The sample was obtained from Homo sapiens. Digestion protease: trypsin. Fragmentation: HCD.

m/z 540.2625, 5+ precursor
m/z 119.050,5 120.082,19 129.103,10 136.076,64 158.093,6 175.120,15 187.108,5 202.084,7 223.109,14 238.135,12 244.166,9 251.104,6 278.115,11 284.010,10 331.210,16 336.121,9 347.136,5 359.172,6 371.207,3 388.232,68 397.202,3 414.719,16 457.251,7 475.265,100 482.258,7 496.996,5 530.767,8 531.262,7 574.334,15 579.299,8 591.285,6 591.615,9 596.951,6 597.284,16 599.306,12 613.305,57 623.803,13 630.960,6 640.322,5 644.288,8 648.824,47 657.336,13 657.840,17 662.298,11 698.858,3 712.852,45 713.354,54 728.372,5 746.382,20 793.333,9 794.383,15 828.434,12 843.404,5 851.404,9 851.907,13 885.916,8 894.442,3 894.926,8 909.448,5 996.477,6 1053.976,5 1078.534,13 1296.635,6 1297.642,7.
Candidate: N[Deamidated]GLHRPVSTDFAQYNSYGDVSGGVR
Conf.: almost certain
Monoisotopic mass: 2696.2579 Da; Backbone bonds with an ion: 15 of 24; From protein: Actin-binding LIM protein 1 (ABLIM1, O14639); Stretches of unproven order: N1-R5, P6-T9, G18-D19, G23-V24
Marked peaks: 475.27 (y5); 388.23 (y4); 136.08 (immonium Y); 613.31 (b11^2); 713.35 (b13^2 M+1); 648.82 (b12^2); 712.85 (b13^2); 746.38 (y8); 120.08 (immonium F); 331.21 (y3); 574.33 (y6); 175.12 (y1); 794.38 (b14^2); 223.11 (internal-SY-CO); 1078.53 (b10); 851.91 (b15^2 M+1); 238.14 (y5^2); 278.12 (internal-YN); 336.12 (internal-YGD); 851.40 (b15^2); 885.92 (b16-H2O^2); 530.77 (b10-H2O^2); 894.93 (b16^2); 579.30 (b5); 457.25 (y5-H2O); 202.08 (internal-NS); 1297.64 (b12 M+1); 482.26 (b9^2); 531.26 (b10-NH3^2); 596.95 (b16^3); 251.10 (internal-SY); 158.09 (y1-NH3); 1296.64 (b12); 996.48 (y10); 728.37 (y8-H2O); 909.45 (y9); 187.11 (internal-VS); 1053.98 (b19-NH3^2); 371.21 (y4-NH3)